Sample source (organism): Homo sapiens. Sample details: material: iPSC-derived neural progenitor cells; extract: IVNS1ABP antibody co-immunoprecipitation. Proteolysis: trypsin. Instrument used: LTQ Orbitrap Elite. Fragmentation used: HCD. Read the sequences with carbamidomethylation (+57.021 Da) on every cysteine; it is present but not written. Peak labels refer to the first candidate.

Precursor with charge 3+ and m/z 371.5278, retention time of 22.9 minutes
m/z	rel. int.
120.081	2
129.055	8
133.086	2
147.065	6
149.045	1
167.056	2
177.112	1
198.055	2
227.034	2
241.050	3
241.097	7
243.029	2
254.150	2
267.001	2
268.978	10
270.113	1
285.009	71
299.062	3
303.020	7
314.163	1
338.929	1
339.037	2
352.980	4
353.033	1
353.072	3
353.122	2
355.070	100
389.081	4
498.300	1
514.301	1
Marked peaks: y4-17^2 at 270.113
Possible identities: {"SEKIVDMYK": "about even, 50%", "other": "about even, 50%"}
Neutral mass: 1111.562 Da